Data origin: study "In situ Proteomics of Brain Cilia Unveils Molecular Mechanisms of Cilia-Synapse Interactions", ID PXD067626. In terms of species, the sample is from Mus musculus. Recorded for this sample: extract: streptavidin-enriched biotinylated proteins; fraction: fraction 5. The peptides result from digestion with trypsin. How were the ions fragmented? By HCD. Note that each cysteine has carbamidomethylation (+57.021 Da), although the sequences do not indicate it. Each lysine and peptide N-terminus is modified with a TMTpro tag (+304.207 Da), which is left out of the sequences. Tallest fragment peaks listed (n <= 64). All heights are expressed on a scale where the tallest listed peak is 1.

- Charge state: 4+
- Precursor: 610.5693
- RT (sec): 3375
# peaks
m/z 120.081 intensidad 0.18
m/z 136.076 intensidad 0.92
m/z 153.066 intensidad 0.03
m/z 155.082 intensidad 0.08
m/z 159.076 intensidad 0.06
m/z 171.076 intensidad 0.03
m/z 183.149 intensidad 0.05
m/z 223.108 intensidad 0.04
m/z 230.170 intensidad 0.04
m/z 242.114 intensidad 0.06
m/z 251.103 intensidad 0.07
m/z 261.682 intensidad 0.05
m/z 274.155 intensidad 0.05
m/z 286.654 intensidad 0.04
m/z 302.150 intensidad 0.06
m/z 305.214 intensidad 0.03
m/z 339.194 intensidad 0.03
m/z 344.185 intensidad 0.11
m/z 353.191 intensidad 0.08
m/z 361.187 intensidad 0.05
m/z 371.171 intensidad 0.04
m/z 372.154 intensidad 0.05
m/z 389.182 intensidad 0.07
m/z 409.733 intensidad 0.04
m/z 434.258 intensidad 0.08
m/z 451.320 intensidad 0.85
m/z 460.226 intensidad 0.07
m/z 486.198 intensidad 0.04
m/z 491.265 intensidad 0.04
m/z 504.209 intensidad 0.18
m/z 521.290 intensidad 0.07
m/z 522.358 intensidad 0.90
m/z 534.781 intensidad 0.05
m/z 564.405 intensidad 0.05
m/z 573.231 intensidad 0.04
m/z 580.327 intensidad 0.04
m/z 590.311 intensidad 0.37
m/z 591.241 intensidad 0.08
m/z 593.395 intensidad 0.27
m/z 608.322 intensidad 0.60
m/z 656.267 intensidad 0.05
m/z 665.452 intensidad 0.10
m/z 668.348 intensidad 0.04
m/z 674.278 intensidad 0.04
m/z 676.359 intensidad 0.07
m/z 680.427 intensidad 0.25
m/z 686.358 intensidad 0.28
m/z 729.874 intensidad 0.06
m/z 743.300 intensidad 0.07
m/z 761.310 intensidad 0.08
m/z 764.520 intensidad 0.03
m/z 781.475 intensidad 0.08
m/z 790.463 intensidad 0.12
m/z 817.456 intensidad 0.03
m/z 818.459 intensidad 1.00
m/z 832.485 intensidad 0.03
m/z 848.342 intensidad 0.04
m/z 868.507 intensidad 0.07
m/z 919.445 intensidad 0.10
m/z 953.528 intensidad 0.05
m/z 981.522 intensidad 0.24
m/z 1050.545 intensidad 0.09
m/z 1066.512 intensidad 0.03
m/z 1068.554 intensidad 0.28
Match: ESSPLYSPGFSDSTSAAK, very strong
Modified residues: only the fixed ones; Chemical formula: C95[13C]14H169N21[15N]4O37; Calculated monoisotopic mass: 2438.2462 Da; Error: +0.8 ppm; Explained intensity: 82%; Backbone bonds with an ion: 12 of 17; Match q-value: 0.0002; Source protein: Microtubule-associated protein 1B (Map1b, P14873); Location: 1787-1804; Species: Mus musculus; Observed mass: 2438.248 Da; Order not shown by the fragments: P4-L5, P8-D12
Fragment annotation: imm(F) 120.081 | imm(Y) 136.076 | int. PG 155.082 | int. SA 159.076 | int. YS-CO 223.108 | int. SPG 242.114 | int. YS 251.103 | y(2)++ 261.682 | int. PGF 302.150 | cleaved tag 305.214 | int. SPGF 389.182 | b(1) 434.258 | y(1) 451.320 | int. PGFSD 504.209 | b(2) 521.290 | y(2) 522.358 | a(3) 580.327 | b(3)-H2O 590.311 | int. PGFSDS 591.241 | y(3) 593.395 | b(3) 608.322 | y(4) 680.427 | y(11)++ 686.358 | y(12)++ 729.874 | y(5) 781.475 | a(5) 790.463 | b(5) 818.459 | y(6) 868.507 | a(6) 953.528 | b(6) 981.522 | b(7)-H2O 1050.545 | b(7) 1068.554